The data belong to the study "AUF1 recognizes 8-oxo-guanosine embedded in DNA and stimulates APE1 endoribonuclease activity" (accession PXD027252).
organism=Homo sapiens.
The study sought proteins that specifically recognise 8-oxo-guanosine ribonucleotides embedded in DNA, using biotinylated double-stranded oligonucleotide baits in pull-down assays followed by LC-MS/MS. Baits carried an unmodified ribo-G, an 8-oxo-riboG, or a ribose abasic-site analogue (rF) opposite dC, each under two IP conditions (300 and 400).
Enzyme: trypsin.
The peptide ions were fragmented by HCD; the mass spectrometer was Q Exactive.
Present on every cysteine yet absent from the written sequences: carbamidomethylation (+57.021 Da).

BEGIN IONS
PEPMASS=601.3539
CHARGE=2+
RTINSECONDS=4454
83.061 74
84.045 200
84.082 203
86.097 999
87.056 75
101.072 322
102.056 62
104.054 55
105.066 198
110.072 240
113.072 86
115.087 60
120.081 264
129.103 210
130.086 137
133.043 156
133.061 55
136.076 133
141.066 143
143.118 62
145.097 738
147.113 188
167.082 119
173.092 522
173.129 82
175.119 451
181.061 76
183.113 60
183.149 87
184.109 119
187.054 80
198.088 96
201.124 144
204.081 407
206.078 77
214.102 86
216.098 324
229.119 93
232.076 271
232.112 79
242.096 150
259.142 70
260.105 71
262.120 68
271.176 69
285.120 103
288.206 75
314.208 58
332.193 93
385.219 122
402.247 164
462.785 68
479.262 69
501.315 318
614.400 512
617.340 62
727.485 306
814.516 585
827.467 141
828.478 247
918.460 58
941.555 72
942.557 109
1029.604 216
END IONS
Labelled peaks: 175.12 [y(1)] | 288.21 [y(2)] | 402.25 [y(3)] | 501.32 [y(4)] | 614.40 [y(5)] | 727.49 [y(6)] | 814.52 [y(7)] | 1029.60 [y(9)] | 173.09 [b(2)] | 271.18 [y(2)-NH3] | 385.22 [y(3)-NH3] | 462.79 [y(8)-H2O^2+] | 145.10 [a(2)] | 173.13 [int. SL-CO] | 183.11 [int. SL-H2O] | 198.09 [int. SQ-H2O] | 201.12 [int. SL] | 216.10 [int. SQ] | 314.21 [int. SLL] | 84.05 [Imm-Q-NH3] | 86.10 [Imm-L/I] | 87.06 [Imm-N] | 101.07 [Imm-Q]
Proposed peptides:
1) TASQSLLVNLR	very strong, 99%
PTMs: none; Chemical formula: C51H92N16O17; Calculated mass: 1200.6826 Da; Explained intensity: 56%; Cleavages seen: 8 of 10; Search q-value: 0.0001; Order taken from the database: T1-A2, S3-Q4